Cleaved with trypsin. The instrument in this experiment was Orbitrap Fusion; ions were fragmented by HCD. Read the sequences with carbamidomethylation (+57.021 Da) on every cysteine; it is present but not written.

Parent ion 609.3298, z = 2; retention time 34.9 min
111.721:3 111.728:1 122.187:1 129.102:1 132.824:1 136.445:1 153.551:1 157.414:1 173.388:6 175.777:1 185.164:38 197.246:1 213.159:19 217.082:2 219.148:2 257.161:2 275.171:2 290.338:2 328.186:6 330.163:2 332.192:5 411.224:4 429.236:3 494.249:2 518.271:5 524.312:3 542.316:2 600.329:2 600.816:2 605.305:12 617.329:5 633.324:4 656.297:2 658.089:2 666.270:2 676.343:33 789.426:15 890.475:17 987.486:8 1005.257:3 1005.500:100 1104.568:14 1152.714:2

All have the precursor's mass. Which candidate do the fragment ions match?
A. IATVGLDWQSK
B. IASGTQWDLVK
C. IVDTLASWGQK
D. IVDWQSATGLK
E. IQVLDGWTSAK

Final answer: C, IVDTLASWGQK. Matched b and y ions stand at 1 for A, 1 for B, 13 for C, 5 for D and 1 for E.

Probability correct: 0.99
Peak annotations: y2 = 275.171, y3 = 332.192, y4 = 518.271, y5 = 605.305, y6 = 676.343, y7 = 789.426, y8 = 890.475, y9 = 1005.500, y10 = 1104.568, b2 = 213.159, b3 = 328.186, b4 = 429.236, b5 = 542.316, y1-18 = 129.102, y2-18 = 257.161, y6-17^2+ = 330.163, y9-18 = 987.486, y9-18^2+ = 494.249, b4-18 = 411.224, b5-18 = 524.312, a2 = 185.164, prec-18^2+ = 600.329, prec-17^2+ = 600.816, int DT = 217.082